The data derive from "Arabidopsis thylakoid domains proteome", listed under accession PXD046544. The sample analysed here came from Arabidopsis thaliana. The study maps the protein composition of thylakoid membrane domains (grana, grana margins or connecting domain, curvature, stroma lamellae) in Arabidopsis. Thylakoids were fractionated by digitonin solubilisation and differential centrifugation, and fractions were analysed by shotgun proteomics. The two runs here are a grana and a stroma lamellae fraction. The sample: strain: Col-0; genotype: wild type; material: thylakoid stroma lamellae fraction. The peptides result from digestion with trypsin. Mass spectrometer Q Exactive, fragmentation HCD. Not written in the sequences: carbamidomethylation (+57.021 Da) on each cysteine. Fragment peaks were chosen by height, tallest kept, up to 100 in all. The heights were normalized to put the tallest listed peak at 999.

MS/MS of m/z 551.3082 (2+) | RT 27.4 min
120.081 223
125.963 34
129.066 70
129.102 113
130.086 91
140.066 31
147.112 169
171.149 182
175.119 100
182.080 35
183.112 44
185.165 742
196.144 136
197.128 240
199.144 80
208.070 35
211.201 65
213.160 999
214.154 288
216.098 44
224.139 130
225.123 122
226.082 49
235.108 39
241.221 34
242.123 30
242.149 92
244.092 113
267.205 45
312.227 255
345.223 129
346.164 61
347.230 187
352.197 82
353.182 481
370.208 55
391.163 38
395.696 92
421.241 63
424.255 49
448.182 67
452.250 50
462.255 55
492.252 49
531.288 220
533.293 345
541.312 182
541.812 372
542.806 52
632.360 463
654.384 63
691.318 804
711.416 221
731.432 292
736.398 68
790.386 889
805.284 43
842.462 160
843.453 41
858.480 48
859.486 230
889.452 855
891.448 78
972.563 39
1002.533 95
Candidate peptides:
  VLVVCGEGLR, probability 0.99
Monoisotopic mass: 1100.6012 Da
Mass error: +0.6 ppm
Cleavages seen: 7 of 9
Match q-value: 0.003
Observed mass: 1100.602 Da
Order not shown by the fragments: G6-E7, G8-L9
Annotation:
ion	m/z
y1 +R	175.119
y3 +GL	345.223
y5 +GE	531.288
y6 +C	691.318
y6^2	346.164
y7 +V	790.386
y7^2	395.696
y8 +V	889.452
y9 +L	1002.533
b2 +VL	213.160
b3 +V	312.227
a2	185.165
internal-VV-CO	171.149
internal-VV	199.144
internal-GEG-H2O	226.082
internal-GEG	244.092
Probable co-eluting peptide: QLQVVADSLK (2+, m/z 550.82): y1 147.112, b2 242.149, y3 347.230, b3 370.208, y4 462.255, y5 533.293, y6 632.360, y7 731.432, y8 859.486